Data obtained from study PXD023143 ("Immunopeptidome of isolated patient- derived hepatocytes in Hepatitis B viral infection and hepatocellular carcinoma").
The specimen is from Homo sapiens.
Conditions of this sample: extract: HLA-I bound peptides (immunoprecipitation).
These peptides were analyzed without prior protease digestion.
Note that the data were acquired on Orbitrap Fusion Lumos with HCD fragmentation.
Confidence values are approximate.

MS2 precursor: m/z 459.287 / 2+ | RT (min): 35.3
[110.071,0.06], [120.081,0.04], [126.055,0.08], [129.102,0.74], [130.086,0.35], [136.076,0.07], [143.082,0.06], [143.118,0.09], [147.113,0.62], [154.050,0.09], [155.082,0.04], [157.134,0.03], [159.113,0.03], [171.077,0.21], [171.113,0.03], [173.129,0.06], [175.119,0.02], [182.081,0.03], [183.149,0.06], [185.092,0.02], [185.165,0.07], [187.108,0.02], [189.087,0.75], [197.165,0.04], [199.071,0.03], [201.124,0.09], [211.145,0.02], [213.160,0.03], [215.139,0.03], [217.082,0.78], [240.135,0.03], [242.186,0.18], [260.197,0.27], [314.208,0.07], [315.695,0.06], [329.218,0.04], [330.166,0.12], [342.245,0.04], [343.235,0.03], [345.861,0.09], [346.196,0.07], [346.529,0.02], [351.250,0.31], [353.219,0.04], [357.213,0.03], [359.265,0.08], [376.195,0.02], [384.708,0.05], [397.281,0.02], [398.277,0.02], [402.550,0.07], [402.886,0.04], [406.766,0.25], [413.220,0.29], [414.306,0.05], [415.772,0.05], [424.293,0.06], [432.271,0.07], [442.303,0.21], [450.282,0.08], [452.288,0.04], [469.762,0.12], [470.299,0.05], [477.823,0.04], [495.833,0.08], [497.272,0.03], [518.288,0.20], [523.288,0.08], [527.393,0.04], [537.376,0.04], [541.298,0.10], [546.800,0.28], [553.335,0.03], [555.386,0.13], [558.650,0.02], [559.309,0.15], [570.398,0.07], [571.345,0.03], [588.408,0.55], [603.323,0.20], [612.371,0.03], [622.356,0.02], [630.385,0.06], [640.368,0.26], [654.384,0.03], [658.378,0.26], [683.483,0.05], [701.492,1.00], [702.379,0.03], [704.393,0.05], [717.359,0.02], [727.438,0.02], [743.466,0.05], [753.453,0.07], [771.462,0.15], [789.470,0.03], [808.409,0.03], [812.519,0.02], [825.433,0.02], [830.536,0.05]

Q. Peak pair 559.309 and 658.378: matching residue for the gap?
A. Difference 99.069, in line with valine (V) (residue mass 99.068).

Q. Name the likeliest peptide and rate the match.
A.
1) SELKTVLK | 99%

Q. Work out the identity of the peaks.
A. 129.102 y1-H2O, 130.086 y1-NH3, 147.113 y1, 173.129 TV-CO internal, 185.165 VL-CO internal, 189.087 a2, 199.071 b2-H2O, 201.124 TV internal, 213.160 VL internal, 217.082 b2, 242.186 y2-H2O, 260.197 y2, 314.208 TVL internal, 329.218 KTV internal, 330.166 b3, 343.235 LKT internal, 351.250 y6(2+), 359.265 y3, 406.766 y7-H2O(2+), 415.772 y7(2+), 442.303 y4-H2O, 450.282 p-H2O(2+), 541.298 b5-H2O, 559.309 b5, 570.398 y5-H2O, 588.408 y5, 630.385 a6, 640.368 b6-H2O, 658.378 b6, 683.483 y6-H2O, 701.492 y6, 743.466 a7, 753.453 b7-H2O, 771.462 b7, 812.519 y7-H2O, 830.536 y7

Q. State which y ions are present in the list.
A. y1, y2, y3, y5, y6 and y7.

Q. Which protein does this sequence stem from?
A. ATP synthase peripheral stalk subunit OSCP, mitochondrial (ATP5PO, P48047), residues 155 to 162.

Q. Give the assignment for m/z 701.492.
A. The peak at m/z 701.492 belongs to y6, i.e. the last 6 residues (LKTVLK), charge 1+.

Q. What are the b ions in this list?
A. b2, b3, b5, b6 and b7.